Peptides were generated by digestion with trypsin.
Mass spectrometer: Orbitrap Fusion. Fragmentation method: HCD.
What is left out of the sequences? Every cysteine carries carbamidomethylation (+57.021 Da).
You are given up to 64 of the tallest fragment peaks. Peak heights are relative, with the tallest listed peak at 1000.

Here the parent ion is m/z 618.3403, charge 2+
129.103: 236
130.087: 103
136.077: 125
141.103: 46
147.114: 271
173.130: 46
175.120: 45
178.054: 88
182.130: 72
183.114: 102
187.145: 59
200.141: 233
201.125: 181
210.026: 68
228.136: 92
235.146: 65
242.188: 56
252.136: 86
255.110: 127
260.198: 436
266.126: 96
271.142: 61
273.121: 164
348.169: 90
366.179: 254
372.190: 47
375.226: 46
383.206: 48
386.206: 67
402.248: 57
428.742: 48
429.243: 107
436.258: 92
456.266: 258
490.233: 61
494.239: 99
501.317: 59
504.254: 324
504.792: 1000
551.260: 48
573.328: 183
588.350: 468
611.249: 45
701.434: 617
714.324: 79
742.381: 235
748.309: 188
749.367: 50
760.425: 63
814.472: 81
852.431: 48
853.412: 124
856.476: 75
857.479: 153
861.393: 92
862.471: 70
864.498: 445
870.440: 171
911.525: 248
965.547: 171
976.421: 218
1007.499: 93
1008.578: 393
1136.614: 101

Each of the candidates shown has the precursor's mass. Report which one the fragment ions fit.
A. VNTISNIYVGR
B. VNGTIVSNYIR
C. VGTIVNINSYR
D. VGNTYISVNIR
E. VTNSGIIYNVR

VGNTYISVNIR, choice D. Count of matched b and y ions: 2 for A, 6 for B, 2 for C, 10 for D and 3 for E.

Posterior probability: 99%
Peaks accounted for:
* 129.103 = a2
* 136.077 = imm Y
* 175.120 = y1
* 255.110 = internal GNT-H2O
* 271.142 = b3
* 273.121 = internal GNT
* 372.190 = b4
* 402.248 = y3
* 501.317 = y4
* 588.350 = y5
* 701.434 = y6
* 864.498 = y7
* 965.547 = y8
* 1136.614 = y10